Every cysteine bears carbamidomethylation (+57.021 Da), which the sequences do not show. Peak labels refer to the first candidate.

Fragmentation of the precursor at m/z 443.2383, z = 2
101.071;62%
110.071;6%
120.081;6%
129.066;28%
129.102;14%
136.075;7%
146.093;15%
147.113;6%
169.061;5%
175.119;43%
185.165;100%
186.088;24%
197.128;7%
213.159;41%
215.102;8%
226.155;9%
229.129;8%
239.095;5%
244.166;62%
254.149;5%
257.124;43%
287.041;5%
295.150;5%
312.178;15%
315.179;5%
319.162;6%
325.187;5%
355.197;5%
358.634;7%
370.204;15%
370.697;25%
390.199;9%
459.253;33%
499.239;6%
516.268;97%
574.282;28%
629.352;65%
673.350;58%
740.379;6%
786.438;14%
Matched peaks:
- y1 +R, 175.12
- y2 +H, 312.18
- y4 +GF, 516.27
- y5 +L, 629.35
- y5++, 315.18
- b2 +AG, 129.07
- b3 +Q, 257.12
- y2-NH3, 295.15
- y4-NH3, 499.24
- y6-NH3, 740.38
- y6-NH3++, 370.70
- a2, 101.07
- a3, 229.13
- GQ internal, 186.09
- imm H, 110.07
- imm F, 120.08
Possible sequences:
#1 AGQLGFHR [99%]
Modifications: none
Mass error: +0.4 ppm
Matched intensity: 49%
Bonds covered: 5 of 7
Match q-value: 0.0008
Protein's organism: Anncaliia algerae
Neutral mass: 884.462 Da

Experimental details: Sample source (organism): Anncaliia algerae. The study sought new polar tube proteins of the microsporidian Anncaliia algerae. Polar tubes were purified from germinated spores, and their proteins were extracted in three ways (total extract, SDS extract, and sequential SDS then DTT extract) and identified by LC-MS/MS. Spores germinated 2 h at 20 °C; polar tubes sonicated and purified by centrifugation; proteins extracted (total SDS/DTT, SDS, or sequential SDS then DTT), trypsin digested; nano-LC C18, Q Exactive HF-X, data-dependent acquisition, Mascot search. Recorded for this sample: material: purified polar tubes from germinated spores; extract: total extract: 2.5% SDS with 100 mM DTT. The proteins underwent trypsin digestion. Fragmentation technique: HCD.